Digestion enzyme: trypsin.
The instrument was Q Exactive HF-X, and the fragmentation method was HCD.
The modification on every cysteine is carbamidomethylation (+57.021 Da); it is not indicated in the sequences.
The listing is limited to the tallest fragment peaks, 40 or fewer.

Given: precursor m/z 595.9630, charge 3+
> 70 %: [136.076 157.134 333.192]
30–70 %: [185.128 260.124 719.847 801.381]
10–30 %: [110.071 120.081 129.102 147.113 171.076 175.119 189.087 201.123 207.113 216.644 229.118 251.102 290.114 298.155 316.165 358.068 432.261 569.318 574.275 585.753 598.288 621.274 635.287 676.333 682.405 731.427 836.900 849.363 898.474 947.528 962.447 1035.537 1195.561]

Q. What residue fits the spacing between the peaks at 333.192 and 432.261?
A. The two peaks differ by 99.069; this matches valine (V), residue mass 99.068.

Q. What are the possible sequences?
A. IAYSGVCHTDLHVWK
Match confidence: confident, 99%

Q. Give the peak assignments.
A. a2+ 157.134; y2+ 333.192; Y immonium 136.076; b2+ 185.128; y12++ 719.847; y13++ 801.381; y14++ 836.900; int(DL) 229.118; H immonium 110.071; int(DL-CO) 201.123; y1+ 147.113; y11++ 676.333; y3+ 432.261; y8+ 1035.537; y1-H2O+ 129.102; y9++ 598.288; y5+ 682.405; y9+ 1195.561; y7+ 898.474; y2-NH3+ 316.165; int(YS) 251.102; y4+ 569.318